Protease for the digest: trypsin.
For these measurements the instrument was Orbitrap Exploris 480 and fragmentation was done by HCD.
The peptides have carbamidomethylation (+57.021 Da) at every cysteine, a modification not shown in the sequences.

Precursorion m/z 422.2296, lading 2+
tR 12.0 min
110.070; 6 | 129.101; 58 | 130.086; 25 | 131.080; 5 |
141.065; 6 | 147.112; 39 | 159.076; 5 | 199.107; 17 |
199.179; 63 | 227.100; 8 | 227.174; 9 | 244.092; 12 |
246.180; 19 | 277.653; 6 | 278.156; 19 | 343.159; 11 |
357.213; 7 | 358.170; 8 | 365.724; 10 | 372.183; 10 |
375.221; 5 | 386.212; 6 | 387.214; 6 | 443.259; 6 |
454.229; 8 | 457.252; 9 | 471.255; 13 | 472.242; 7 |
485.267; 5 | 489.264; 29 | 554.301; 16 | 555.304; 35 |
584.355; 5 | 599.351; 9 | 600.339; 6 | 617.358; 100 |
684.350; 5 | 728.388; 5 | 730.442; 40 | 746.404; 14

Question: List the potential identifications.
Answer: PETQQIK - good, 85%

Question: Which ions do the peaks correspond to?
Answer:
y1-H2O 129.10
y1-NH3 130.09
y1 147.11
a2 199.11
b2 227.10
internal-TQQ 358.17
internal-TQQI 471.26
y5-H2O 599.35
y5-NH3 600.34
y5 617.36
y6-H2O 728.39
y6 746.40

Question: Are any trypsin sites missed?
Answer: Zero missed sites.